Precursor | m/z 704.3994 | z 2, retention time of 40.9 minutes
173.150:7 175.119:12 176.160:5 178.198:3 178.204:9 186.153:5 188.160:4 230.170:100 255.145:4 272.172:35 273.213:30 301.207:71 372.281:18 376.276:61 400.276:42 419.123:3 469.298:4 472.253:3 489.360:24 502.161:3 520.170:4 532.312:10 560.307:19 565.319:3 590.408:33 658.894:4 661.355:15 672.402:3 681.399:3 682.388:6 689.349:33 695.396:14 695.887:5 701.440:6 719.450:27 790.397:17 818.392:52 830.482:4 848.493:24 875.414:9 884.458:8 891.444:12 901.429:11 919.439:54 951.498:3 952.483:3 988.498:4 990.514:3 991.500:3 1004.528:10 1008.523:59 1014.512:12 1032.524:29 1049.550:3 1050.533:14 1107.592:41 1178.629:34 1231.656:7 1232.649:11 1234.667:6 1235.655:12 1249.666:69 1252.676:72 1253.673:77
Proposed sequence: [TMT6plex]-AVC[Carbamidomethyl]EETLK[TMT6plex] (confidence 0.99)
Molecular formula: C55[13C]8H108N12[15N]2O19S | Mass error: -0.2 ppm | Intensity explained: 65% | Backbone bonds with an ion: 7 of 7 | Protein's organism: Mus musculus | Measured neutral mass: 1406.784 Da | Order not shown by the fragments: none
Labelled peaks: y1 (376.276); y2 (489.360); y3 (590.408); y4 (719.450); y5 (848.493); y6 (1008.523); y7 (1107.592); b1 (301.207); b2 (400.276); b3 (560.307); b4 (689.349); b5 (818.392); b6 (919.439); b7 (1032.524); y4-H2O (701.440); y5-H2O (830.482); y6-H2O (990.514); y6-NH3 (991.500); b6-H2O (901.429); b7-H2O (1014.512); a1 (273.213); a2 (372.281); a3 (532.312); a4 (661.355); a5 (790.397); a6 (891.444); a7 (1004.528); prec-H2O(2+) (695.396); prec-NH3(2+) (695.887); internal-C[Carbamidomethyl]EE (419.123); internal-C[Carbamidomethyl]EET (520.170); tag ion (230.170)

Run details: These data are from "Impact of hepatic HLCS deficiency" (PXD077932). Sample source (organism): Mus musculus. Cleaved with trypsin. Fragmentation by HCD; spectra measured on Orbitrap Fusion Lumos.